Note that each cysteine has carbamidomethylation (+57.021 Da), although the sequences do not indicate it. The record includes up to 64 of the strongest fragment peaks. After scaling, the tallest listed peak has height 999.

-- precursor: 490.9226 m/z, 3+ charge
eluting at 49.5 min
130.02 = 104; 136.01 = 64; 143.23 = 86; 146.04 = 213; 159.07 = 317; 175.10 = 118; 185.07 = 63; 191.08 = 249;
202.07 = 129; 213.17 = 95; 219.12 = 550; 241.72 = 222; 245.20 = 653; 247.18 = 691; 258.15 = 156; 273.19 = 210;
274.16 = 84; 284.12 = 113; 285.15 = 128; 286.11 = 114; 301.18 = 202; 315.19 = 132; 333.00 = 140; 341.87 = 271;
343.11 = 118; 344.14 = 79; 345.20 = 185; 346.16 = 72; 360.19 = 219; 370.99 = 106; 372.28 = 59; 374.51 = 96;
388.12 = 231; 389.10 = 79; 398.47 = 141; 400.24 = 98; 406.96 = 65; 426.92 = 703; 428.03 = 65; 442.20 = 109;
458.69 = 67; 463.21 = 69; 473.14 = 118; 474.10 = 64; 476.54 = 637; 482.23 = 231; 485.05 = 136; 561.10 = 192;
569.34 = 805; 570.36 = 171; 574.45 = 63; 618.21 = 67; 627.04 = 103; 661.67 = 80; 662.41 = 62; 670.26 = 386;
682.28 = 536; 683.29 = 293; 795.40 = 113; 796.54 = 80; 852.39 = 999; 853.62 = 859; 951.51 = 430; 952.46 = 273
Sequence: MSN(deam)WVGILSHGLR (probable, 85%)
Modified residues: deamidation on N3
Measured neutral mass: 1469.746 Da
Order taken from the database: N3-W4, L8-S9, G11-L12
Fragment annotation:
852.39: y8
569.34: y5 or y10(2+)
426.92: y8(2+)
476.54: y9(2+)
219.12: b2
682.28: y6
951.51: y9
670.26: y12(2+)
159.07: Imm-W
683.29: y6 iso1
952.46: y9 iso1
341.87: y6(2+)
191.08: a2
482.23: y4
241.72: y4(2+)
345.20: y3
398.47: y7(2+)
485.05: prec-H2O(3+)
285.15: y5(2+) or y8(3+)
175.10: y1
795.40: y7
627.04: y11(2+)

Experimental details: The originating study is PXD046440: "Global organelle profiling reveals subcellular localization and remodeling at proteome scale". Species in the dataset: Homo sapiens and Human coronavirus OC43. Recorded for this sample: strain: HEK293; material: cells. The proteins were cleaved with trypsin. Instrument: Orbitrap Fusion Lumos, HCD. Fragments were measured at unit resolution, so match them within 0.5 m/z.